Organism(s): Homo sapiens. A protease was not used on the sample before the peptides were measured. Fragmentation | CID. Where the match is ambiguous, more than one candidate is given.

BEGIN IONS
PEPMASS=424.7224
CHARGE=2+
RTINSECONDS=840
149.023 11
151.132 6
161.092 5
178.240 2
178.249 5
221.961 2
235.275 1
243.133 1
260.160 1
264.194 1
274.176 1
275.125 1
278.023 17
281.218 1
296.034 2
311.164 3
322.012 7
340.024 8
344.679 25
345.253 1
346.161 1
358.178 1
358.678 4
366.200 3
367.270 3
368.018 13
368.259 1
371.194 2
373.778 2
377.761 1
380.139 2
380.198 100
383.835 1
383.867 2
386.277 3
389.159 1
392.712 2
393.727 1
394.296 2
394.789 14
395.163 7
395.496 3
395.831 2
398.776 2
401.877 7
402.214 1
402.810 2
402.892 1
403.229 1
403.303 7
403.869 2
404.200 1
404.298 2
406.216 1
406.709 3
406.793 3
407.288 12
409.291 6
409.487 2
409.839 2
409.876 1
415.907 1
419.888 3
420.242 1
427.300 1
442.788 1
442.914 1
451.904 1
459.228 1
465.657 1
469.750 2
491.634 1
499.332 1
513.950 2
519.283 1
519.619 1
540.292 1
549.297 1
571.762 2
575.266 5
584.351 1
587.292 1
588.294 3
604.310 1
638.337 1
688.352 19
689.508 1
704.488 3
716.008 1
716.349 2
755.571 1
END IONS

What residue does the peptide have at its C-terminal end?
Alanine (A)

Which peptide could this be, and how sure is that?
HHSAAALAA
Confidence: 0.90

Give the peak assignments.
161.092 = y(2), 274.176 = y(3), 275.125 = b(2), 344.679 = b(7)^2, 371.194 = b(8)-H2O^2, 380.198 = b(8)^2, 575.266 = b(6), 688.352 = b(7)

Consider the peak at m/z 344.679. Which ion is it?
m/z: 344.679 | Ion: b(7)^2 | Description: the first 7 residues (HHSAAAL), charge 2+